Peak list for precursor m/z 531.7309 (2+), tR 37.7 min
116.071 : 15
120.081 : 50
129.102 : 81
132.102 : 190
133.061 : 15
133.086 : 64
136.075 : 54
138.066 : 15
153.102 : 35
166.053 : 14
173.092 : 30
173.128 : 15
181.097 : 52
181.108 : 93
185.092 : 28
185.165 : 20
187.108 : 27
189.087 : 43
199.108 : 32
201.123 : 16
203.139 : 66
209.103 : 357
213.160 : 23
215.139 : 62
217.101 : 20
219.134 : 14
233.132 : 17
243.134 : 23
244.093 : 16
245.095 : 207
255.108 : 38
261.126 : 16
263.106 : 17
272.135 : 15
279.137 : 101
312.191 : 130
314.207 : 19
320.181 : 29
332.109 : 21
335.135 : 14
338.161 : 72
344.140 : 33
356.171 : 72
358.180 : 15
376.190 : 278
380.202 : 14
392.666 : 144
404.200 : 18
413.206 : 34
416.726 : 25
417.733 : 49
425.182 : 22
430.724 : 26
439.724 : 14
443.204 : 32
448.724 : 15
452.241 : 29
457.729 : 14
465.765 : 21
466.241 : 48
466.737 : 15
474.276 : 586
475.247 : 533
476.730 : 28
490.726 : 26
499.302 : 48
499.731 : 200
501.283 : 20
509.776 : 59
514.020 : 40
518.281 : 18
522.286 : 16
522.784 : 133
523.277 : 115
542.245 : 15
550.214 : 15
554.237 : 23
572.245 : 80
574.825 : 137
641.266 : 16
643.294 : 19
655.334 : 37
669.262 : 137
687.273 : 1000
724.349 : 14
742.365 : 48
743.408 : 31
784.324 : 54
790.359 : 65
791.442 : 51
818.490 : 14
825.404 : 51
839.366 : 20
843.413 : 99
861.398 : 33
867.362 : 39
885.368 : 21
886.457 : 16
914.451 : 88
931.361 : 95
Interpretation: HAFSEDPM(ox)L - 99%
Modifications: oxidation on M8
Theoretical neutral mass: 1061.4488 Da
Error: -1.5 ppm
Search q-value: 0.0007
From protein: Constitutive coactivator of PPAR-gamma-like protein 2 (FAM120C, Q9NX05)
Position in protein: 479-487
Residues the ladder does not order: H1-A2
Labelled peaks: 120.081 (imm(F)), 132.102 (y1), 181.108 (a2), 209.103 (b2), 215.139 (y2-CH4SO), 261.126 (y2-H2O), 279.137 (y2), 312.191 (y3-CH4SO), 332.109 (int SED), 335.135 (b6-H2O^2+), 338.161 (b3-H2O), 344.140 (b6^2+), 356.171 (b3), 358.180 (y3-H2O), 376.190 (y3), 392.666 (b7^2+), 443.204 (b4), 499.731 (parent-CH4SO^2+), 554.237 (b5-H2O), 572.245 (b5), 643.294 (y6-CH4SO), 669.262 (b6-H2O), 687.273 (b6), 784.324 (b7), 790.359 (y7-CH4SO), 861.398 (y8-CH4SO), 867.362 (b8-CH4SO), 931.361 (b8)

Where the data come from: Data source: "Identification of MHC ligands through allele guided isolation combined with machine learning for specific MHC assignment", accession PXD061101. The sample was prepared from Homo sapiens. Sample conditions: strain: LP-1; material: cell line MHC class I immunopeptides; extract: 50% acetonitrile C18 elution. Prep note: protease digestion skipped. MS instrument: Q Exactive | fragmentation: HCD.